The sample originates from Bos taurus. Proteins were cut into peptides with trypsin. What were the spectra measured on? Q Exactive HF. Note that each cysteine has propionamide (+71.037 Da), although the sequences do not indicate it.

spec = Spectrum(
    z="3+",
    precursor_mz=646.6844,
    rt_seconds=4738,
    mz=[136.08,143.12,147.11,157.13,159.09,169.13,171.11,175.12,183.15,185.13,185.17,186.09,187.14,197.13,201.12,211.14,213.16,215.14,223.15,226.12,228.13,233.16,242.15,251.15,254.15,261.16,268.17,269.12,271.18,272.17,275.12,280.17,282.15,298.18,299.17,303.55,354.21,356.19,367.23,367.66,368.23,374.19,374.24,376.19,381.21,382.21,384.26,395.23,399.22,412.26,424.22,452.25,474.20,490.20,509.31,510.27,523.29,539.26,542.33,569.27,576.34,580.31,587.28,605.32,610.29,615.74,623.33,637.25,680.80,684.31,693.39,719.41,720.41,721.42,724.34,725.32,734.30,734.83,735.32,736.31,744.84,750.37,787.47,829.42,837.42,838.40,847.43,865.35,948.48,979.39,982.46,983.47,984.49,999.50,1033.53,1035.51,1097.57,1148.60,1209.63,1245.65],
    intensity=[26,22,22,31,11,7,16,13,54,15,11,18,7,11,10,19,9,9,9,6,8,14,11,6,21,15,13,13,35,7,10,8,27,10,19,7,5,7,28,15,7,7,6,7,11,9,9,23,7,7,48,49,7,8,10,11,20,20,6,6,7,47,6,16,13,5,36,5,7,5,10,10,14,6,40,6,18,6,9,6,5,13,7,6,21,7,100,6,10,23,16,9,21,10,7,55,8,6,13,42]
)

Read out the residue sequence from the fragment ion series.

Precursor neutral mass is 1937.031 Da (m/z 646.6844, charge state 3+).

From the C-terminus, the y series, with water plus one proton (19.018) as its origin:
y1 147.11: +128.09 = K
y2 261.16: +114.05 = N
y3 374.24: +113.08 = L/I
y5 576.34: +202.10 = tentatively T + T
y6 750.37: +174.03 = C(+71.04)
y7 847.43: +97.06 = P
y8 948.48: +101.05 = T
y9 1035.51: +87.03 = S
y10 1148.60: +113.09 = L/I
y11 1245.65: +97.05 = P
Remaining mass between the last y ion and MH+: 692.39 = a gap (residues unknown)

With a proton (1.007) as the starting point, the b ladder from the N-terminus reads:
b(n) 282.15: +281.14 = a gap (residues unknown)
b(n) 395.23: +113.08 = L/I
b(n) 452.25: +57.02 = G
b(n) 523.29: +71.04 = A
b(n) 580.31: +57.02 = G
b(n) 693.39: +113.08 = L/I

Partial sequence: <gap 281.14>LGAGLPLSTPC<gap 202.10>LNK. L = Leu or Ile.

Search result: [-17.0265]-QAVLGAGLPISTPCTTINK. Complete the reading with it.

The gap of 281.14 is [-17.0265]-QAV, calculated 281.138.
The gap of 202.10 is TT, calculated 202.095.
The whole peptide comes to 1937.029 Da, against 1937.031 measured.

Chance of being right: 99%
Annotation: y7 (847.43); y9 (1035.51); b5 (452.25); y7++ (424.22); b7 (580.31); y11 (1245.65); y11++ (623.33); a4 (367.23); b3 (282.15); b4 (395.23); y1 (147.11); a3 (254.15); b6 (523.29); internal LGAG (299.17); internal GAG (186.09); y2 (261.16); internal GLP (268.17); y6 (750.37); internal LGA (242.15); b8 (693.39); y8 (948.48); internal PIS (298.18); internal PIS-H2O (280.17); y5 (576.34); internal PIST (399.22); internal TPCT (474.20); y10 (1148.60); y3 (374.24); y7-H2O (829.42)